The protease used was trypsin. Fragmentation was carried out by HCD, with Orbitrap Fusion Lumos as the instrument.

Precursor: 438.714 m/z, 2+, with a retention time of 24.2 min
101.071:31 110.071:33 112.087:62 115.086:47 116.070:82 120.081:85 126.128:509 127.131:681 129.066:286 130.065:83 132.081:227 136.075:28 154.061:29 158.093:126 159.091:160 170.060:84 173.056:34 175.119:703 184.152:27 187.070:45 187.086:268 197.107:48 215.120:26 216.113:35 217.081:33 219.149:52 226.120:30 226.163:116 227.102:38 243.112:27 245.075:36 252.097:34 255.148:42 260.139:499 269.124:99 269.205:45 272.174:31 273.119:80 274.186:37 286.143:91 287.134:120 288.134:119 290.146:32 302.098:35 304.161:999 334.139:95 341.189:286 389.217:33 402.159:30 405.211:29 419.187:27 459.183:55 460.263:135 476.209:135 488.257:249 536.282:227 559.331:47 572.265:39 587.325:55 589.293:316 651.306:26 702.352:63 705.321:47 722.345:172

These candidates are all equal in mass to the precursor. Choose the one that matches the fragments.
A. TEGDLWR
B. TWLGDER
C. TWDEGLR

B
Match counts for b and y ions: 1 for A, 6 for B and 3 for C.

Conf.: high
Peak assignments:
112.087  R-NH3 immonium
158.093  y1-NH3
159.091  W immonium
173.056  int. GD
175.119  y1
217.081  int. DE-CO
245.075  int. DE
260.139  a2
286.143  y5-H2O^2
287.134  y2-NH3
288.134  b2
302.098  int. GDE
304.161  y2
402.159  y3-NH3
419.187  y3
459.183  y4-NH3
476.209  y4
572.265  y5-NH3
589.293  y5